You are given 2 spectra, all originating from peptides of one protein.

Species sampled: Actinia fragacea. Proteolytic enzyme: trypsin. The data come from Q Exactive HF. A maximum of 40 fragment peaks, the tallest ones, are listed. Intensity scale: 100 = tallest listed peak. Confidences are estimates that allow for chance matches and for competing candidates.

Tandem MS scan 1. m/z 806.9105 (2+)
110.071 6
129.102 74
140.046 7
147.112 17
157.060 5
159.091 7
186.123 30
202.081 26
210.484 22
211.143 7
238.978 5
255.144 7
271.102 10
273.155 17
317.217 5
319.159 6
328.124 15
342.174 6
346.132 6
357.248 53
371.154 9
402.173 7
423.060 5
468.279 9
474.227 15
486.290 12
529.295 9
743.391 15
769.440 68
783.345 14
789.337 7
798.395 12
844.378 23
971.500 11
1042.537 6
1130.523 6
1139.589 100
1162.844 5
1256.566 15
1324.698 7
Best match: NSSGKPASDPSVEPLK [0.99]
Marked peaks:
| m/z | ion |
|---|---|
| 147.112 | y1 |
| 357.248 | y3 |
| 486.290 | y4 |
| 769.440 | y7 |
| 971.500 | y9 |
| 1042.537 | y10 |
| 1139.589 | y11 |
| 1324.698 | y13 |
| 202.081 | b2 |
| 346.132 | b4 |
| 474.227 | b5 |
| 844.378 | b9 |
| 1256.566 | b13 |
| 129.102 | y1-18 |
| 468.279 | y4-18 |
| 271.102 | b3-18 |
| 328.124 | b4-18 |
| 798.395 | parent-17^2 |
| 186.123 | int GK |
| 211.143 | int PL |
| 255.144 | int SGK-18 |
| 273.155 | int SGK |
| 371.154 | int PASD |

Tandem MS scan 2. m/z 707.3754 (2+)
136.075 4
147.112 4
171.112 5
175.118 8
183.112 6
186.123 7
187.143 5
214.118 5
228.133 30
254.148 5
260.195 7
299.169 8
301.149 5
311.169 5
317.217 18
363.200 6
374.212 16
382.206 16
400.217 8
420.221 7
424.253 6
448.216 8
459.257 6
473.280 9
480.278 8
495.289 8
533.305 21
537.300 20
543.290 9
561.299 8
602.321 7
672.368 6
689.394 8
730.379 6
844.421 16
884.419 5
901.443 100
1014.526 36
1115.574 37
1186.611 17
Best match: GAVATIGNQEVAQR [0.99]
Marked peaks:
| m/z | ion |
|---|---|
| 175.118 | y1 |
| 374.212 | y3 |
| 473.280 | y4 |
| 602.321 | y5 |
| 730.379 | y6 |
| 844.421 | y7 |
| 901.443 | y8 |
| 1014.526 | y9 |
| 1115.574 | y10 |
| 1186.611 | y11 |
| 228.133 | b3 |
| 299.169 | b4 |
| 400.217 | b5 |
| 884.419 | y8-17 |
| 382.206 | b5-18 |
| 495.289 | b6-18 |
| 171.112 | int AV |

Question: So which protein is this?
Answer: Talin-2-like (LOC116304195, A0A6P8IU60, Actinia tenebrosa).